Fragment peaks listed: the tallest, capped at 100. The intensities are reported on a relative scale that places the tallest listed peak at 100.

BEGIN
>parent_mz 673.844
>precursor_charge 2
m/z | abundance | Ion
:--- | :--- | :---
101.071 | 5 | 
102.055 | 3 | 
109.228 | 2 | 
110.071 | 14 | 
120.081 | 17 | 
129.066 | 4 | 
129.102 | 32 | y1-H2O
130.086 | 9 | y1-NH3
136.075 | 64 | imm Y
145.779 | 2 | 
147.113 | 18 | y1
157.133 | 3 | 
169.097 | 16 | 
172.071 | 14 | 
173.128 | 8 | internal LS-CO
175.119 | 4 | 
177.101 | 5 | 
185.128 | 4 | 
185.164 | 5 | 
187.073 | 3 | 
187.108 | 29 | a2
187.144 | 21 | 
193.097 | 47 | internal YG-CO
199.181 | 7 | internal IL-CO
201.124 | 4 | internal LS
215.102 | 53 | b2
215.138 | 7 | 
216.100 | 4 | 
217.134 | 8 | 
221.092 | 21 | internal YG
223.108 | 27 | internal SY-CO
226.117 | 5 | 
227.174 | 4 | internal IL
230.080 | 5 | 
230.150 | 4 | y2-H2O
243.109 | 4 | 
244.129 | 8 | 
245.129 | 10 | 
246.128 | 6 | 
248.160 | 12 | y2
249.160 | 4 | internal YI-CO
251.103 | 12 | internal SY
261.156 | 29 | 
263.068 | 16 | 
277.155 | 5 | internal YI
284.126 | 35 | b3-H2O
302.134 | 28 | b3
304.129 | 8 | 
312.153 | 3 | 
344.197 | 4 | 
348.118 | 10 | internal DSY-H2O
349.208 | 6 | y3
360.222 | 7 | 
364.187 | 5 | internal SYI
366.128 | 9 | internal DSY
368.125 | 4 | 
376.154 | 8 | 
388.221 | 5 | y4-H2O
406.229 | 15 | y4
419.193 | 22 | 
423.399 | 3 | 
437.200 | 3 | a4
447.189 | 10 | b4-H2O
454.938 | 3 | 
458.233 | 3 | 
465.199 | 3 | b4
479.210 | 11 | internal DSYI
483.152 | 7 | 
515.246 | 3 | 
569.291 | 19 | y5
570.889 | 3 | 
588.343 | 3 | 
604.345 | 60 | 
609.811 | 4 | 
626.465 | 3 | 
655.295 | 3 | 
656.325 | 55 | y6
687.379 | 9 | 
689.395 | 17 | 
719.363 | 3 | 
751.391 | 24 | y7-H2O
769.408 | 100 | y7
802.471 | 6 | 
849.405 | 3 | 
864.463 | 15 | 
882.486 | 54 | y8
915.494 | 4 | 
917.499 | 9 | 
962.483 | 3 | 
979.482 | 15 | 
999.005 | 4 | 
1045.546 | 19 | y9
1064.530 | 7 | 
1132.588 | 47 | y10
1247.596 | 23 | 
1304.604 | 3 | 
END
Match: VDSYILSYGTTK 99%
PTMs: none; Theoretical neutral mass: 1345.6765 Da; Intensity explained: 62%; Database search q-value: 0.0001; Protein match: Uncharacterized protein tnxba isoform X1 (tnxba, A0AC58HJB9); Position in protein: 1906-1917; Residues the ladder does not order: V1-D2

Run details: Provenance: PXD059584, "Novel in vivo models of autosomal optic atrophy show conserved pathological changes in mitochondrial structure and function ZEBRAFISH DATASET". The sample is from Danio rerio. Sample details: material: larval heads. Digestion of the proteins employed trypsin. The mass spectrometer was Q Exactive. The peak lists were processed by MaxQuant, which moves fragments of known charge to their 1+ m/z.